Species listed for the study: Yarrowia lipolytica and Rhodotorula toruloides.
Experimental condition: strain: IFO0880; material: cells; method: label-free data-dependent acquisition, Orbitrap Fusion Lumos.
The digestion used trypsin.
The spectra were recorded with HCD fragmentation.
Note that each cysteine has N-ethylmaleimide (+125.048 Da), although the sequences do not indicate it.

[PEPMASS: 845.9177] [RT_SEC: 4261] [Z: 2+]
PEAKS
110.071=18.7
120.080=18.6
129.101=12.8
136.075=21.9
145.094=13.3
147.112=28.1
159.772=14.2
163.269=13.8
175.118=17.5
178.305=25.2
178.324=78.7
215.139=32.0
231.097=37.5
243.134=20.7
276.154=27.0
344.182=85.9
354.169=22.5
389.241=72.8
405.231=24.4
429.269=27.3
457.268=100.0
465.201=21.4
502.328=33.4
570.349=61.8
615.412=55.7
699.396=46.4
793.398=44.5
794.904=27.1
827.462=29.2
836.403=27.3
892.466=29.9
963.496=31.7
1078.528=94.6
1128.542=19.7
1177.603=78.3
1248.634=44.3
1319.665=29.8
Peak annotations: {"y1 +R": 175.12, "y3 +VM": 405.23, "y7": 793.40, "y8 +V": 892.47, "y9 +A": 963.50, "y10 +D": 1078.53, "y11 +V": 1177.60, "y12 +A": 1248.63, "y13 +A": 1319.67, "b2 +EI": 243.13, "b3-H2O": 354.17, "a2": 215.14, "a3": 344.18}
Possible identities: {"EIEAAVDAVTTADVMR": "99%"}
Chemical formula: C70H119N19O27S | Calculated monoisotopic mass: 1689.8244 Da | Precursor error: -2.1 ppm | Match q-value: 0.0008 | Observed mass: 1689.821 Da